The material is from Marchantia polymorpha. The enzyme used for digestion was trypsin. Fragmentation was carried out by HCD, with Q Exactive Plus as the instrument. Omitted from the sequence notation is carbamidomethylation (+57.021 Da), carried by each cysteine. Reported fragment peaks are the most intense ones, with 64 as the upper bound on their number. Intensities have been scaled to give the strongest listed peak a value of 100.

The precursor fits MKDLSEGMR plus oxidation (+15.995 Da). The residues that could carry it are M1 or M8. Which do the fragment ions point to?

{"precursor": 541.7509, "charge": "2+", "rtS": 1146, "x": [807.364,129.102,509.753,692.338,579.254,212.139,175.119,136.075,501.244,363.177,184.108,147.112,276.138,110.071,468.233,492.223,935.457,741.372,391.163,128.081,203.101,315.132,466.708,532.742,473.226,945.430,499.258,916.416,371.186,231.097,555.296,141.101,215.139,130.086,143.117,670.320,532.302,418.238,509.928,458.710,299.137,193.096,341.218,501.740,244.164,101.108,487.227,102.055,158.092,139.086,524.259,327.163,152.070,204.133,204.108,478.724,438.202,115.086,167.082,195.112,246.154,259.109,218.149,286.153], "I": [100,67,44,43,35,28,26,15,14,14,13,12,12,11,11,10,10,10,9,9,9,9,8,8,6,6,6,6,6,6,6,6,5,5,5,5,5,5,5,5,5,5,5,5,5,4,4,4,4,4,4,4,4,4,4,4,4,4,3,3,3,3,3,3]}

Fits M1, not M8: y5 at 579.254, y6 at 692.338 and y7 at 807.364. The modification resides on M1; written in full, M(ox)KDLSEGMR.

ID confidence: almost certain, 99%
Peak identities: 807.364 y7; 509.753 precursor-CH4SO(2+); 692.338 y6; 579.254 y5; 212.139 b2-CH4SO; 175.119 y1; 363.177 y3; 276.138 b2; 468.233 y8(2+); 492.223 y4; 935.457 y8; 391.163 b3; 532.742 precursor-H2O(2+); 101.108 immonium K; 102.055 immonium E; 158.092 y1-NH3; 327.163 b3-CH4SO; 259.109 b2-NH3